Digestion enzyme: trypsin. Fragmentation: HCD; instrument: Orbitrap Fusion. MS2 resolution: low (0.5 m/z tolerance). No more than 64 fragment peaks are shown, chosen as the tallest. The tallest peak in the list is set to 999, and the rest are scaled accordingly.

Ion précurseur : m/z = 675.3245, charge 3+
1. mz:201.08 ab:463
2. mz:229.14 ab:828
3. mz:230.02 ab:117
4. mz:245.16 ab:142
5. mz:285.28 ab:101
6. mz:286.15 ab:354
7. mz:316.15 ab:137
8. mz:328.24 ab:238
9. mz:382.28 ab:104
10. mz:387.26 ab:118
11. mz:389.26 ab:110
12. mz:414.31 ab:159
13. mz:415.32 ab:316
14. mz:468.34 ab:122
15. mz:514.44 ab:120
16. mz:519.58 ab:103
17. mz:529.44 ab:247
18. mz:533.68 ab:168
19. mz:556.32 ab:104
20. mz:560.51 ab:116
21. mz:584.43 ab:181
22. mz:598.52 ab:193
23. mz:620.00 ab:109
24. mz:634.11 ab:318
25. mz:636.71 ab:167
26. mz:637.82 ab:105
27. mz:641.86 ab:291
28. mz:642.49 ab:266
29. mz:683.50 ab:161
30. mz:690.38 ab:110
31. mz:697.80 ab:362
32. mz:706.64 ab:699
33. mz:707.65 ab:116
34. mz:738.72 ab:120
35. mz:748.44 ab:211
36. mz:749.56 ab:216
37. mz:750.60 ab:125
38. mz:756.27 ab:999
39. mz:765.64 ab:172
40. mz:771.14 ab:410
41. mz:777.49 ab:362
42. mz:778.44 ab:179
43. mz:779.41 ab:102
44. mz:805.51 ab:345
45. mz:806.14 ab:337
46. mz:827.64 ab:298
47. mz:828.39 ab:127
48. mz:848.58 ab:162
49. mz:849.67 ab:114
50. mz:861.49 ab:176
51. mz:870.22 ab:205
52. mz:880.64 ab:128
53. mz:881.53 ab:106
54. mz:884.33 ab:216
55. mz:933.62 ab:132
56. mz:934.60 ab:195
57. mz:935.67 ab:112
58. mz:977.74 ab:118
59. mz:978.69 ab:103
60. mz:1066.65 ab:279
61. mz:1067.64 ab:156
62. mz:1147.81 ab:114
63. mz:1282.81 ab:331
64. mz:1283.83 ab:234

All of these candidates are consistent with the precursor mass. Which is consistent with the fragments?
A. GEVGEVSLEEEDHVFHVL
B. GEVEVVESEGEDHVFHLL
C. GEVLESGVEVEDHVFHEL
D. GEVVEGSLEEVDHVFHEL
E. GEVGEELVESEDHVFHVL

The answer is B.

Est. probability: 99%
Fragment matches:
y2 245.16
b3 286.15
y3 382.28
a4 387.26
b4 415.32
b5 514.44
y4 529.44
y10(2+) 598.52
y11(2+) 641.86
y12(2+) 706.64
b14(2+) 748.44
y13(2+) 756.27
y6 765.64
y14(2+) 805.51
y15(2+) 870.22
y7 880.64
y9 1066.65
y9 M+1 1067.64
y11 1282.81
y11 M+1 1283.83